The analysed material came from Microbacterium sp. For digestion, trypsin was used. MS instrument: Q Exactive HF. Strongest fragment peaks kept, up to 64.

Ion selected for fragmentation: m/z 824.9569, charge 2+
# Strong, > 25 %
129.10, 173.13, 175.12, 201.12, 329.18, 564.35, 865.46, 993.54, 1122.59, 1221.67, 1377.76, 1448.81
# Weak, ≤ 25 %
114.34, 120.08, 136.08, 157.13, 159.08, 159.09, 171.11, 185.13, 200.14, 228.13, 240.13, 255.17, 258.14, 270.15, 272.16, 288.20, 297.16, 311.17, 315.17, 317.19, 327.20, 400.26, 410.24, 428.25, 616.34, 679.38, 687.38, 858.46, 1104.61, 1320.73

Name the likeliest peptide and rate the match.
1. SIAGVVEKWDLYIR 99%

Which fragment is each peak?
136.08: immonium Y | 157.13: internal IA-CO | 159.09: immonium W | 173.13: a(2) | 175.12: y(1) | 185.13: internal IA | 201.12: b(2) | 228.13: internal AGV | 240.13: internal EK-H2O | 258.14: internal EK | 272.16: b(3) | 288.20: y(2) | 311.17: b(4)-H2O | 327.20: internal AGVV | 329.18: b(4) | 400.26: a(5) | 410.24: b(5)-H2O | 428.25: b(5) | 564.35: y(4) | 679.38: y(5) | 865.46: y(6) | 993.54: y(7) | 1122.59: y(8) | 1221.67: y(9) | 1320.73: y(10) | 1377.76: y(11)

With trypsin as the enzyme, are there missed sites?
1: after K8.